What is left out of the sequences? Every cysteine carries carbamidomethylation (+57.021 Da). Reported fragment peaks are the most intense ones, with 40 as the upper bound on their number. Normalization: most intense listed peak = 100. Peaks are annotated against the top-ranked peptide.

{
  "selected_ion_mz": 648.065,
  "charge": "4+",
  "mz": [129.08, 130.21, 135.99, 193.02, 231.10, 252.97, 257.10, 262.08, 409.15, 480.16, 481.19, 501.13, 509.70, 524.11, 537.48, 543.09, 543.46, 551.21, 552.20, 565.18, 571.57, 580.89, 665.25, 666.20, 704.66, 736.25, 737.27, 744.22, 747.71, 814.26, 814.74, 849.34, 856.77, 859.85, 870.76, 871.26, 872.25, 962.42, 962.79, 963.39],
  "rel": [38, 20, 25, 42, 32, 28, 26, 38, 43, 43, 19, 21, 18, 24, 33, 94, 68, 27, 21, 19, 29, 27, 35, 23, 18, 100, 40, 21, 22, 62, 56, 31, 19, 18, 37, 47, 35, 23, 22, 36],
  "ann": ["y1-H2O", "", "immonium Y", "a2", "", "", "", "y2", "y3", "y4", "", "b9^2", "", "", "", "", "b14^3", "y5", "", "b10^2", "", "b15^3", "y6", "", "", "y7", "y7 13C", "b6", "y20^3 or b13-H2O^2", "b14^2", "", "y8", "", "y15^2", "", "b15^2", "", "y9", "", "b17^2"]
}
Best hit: GYKHEEGAEQFVHDLIANAAFDK [0.99]
PTMs: none
Monoisotopic mass: 2588.2296 Da
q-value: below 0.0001
Taxon: Trichodesmium erythraeum
Stretches of unproven order: G1-E6, G7-A8, F11-D14, D22-K23

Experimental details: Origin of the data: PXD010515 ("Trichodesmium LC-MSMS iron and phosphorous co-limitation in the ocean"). Source organism: Trichodesmium erythraeum IMS101. Experimental condition: strain: IMS101. Proteolytic enzyme: trypsin. Mass spectrometer used: Orbitrap Fusion. Fragment tolerance: 0.5 m/z.